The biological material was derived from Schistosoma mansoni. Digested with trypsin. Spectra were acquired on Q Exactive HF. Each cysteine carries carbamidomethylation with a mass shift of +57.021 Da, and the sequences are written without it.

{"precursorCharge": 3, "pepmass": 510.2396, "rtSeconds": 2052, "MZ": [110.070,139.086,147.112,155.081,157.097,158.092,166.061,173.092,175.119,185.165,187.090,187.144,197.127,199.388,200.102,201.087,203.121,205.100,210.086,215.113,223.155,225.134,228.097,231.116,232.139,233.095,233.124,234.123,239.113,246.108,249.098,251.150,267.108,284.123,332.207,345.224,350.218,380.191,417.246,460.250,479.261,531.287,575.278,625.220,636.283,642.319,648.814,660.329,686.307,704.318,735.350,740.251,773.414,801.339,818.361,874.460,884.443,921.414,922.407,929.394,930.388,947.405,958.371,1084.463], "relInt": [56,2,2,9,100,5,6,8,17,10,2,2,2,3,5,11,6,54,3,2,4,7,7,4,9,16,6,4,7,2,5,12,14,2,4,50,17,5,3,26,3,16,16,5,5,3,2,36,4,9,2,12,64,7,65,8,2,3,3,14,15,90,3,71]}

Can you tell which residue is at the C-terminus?
R (arginine).

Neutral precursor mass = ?
That works out to 1527.697 Da: (m/z − 1.00728) × 3.

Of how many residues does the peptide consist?
13 amino acid residues.

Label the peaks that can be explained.
175.119 [y1 +R], 232.139 [y2 +G], 345.224 [y3 +L], 460.250 [y4 +D], 575.278 [y5 +D], 704.318 [y6 +E], 818.361 [y7 +N], 947.405 [y8 +E], 1084.463 [y9 +H], 648.814 [y11²⁺ +VI], 233.095 [b2 +TM], 158.092 [y1-NH3], 215.113 [y2-NH3], 686.307 [y6-H2O], 801.339 [y7-NH3], 929.394 [y8-H2O], 205.100 [a2], 203.121 [internal MV-CO], 223.155 [internal IH-CO], 231.116 [internal MV], 239.113 [internal HE-CO], 249.098 [internal HE-H2O], 251.150 [internal IH], 267.108 [internal HE], 350.218 [internal VIH], 380.191 [internal IHE], 479.261 [internal VIHE], 110.070 [imm H]

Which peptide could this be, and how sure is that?
TMVIHENEDDLGR
Conf.: near certain
Other contenders: none found

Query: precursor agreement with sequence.
Against the calculated m/z of 510.2402, the error is -1.2 ppm.

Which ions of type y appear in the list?
y1, y2, y3, y4, y5, y6, y7, y8, y9 and y11.